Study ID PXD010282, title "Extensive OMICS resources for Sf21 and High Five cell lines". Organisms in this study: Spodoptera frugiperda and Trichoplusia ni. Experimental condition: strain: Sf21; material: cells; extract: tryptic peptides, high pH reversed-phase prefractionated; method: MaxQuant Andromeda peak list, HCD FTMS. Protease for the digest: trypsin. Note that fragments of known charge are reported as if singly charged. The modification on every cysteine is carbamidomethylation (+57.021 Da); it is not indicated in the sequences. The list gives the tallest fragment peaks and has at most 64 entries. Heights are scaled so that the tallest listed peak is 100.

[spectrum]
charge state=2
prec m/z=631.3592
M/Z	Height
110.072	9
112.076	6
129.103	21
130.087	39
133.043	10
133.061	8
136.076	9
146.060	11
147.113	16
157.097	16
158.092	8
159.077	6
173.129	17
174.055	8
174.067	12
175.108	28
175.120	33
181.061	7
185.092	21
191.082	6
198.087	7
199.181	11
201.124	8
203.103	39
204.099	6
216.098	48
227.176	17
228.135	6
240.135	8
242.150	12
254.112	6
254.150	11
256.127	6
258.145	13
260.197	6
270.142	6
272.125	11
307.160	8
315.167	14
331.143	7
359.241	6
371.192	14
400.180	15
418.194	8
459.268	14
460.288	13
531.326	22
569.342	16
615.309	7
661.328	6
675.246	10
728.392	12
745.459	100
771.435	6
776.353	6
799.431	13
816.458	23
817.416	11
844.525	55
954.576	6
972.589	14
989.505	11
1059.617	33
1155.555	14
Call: TTSQVLTATAIR (near certain)
Formula: C53H96N16O19
Calculated mass: 1260.7038 Da
Error: +0.1 ppm
Share of listed intensity explained: 50%
Backbone bonds with an ion: 8 of 11
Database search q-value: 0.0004
Matched peaks: 175.12: y1 +R, 359.24: y3 +AI, 460.29: y4 +T, 531.33: y5 +A, 745.46: y7 +LT, 844.53: y8 +V, 972.59: y9 +Q, 1059.62: y10 +S, 203.10: b2 +TT, 418.19: b4 +SQ, 158.09: y1-17, 954.58: y9-18, 185.09: b2-18, 272.13: b3-18, 400.18: b4-18, 175.11: a2, 198.09: int(SQ-18), 216.10: int(SQ), 228.14: int(QV), 315.17: int(SQV)